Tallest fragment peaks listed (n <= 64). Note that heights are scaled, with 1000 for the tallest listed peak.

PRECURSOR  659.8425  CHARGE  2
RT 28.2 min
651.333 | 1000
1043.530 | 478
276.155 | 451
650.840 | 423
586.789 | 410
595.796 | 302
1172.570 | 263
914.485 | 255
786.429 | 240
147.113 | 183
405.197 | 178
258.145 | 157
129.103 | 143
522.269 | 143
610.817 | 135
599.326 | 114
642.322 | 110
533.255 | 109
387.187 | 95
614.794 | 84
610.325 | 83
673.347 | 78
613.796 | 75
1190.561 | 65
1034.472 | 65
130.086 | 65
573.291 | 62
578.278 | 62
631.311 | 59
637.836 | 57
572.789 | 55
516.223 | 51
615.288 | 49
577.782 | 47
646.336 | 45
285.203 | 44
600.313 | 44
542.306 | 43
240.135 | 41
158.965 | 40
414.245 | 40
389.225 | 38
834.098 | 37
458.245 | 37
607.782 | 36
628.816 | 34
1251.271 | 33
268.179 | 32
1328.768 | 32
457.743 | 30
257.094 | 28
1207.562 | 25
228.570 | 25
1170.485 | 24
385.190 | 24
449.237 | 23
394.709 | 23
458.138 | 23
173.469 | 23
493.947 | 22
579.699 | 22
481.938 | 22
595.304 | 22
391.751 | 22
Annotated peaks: 147.113 (y_1 +K), 276.155 (y_2 +E), 405.197 (y_3 +E), 533.255 (y_4 +Q), 646.336 (y_5 +L), 1034.472 (y_8 +EQM), 595.796 (y_9++ +R), 285.203 (b_2 +KR), 414.245 (b_3 +E), 542.306 (b_4 +Q), 673.347 (b_5 +M), 786.429 (b_6 +L), 914.485 (b_7 +Q), 457.743 (b_7++), 1043.530 (b_8 +E), 522.269 (b_8++), 1172.570 (b_9 +E), 586.789 (b_9++), 129.103 (y_1-H2O), 130.086 (y_1-NH3), 258.145 (y_2-H2O), 387.187 (y_3-H2O), 516.223 (y_4-NH3), 268.179 (b_2-NH3), 449.237 (b_7-NH3++), 577.782 (b_9-H2O++), 578.278 (b_9-NH3++), 650.840 (precursor-H2O++), 651.333 (precursor-NH3++)
Likeliest peptide: KREQMLQEEK, confident
Molecular formula: C54H95N17O19S | Monoisotopic mass: 1317.6711 Da | Share of listed intensity explained: 77% | Bond coverage: 9 of 9 | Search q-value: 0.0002 | Source protein: Pre-mRNA-splicing factor cwf15 (cwf15, P78794) | Precursor neutral mass: 1317.670 Da

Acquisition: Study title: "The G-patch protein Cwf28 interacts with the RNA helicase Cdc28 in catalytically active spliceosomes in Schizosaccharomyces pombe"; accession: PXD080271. Organism of origin: Schizosaccharomyces pombe. Conditions of this sample: strain: h- cwf28-TAP::KanMX4; genotype: Cwf28 C-terminally TAP-tagged; material: tandem affinity purification eluate from cells; treatment: bait: Cwf28-TAP; medium: YE + 5S, 32 °C; extract: tandem affinity purification, tryptic digest. Cleaved with trypsin. MS2 spectra: HCD, acquired on LTQ Orbitrap Elite.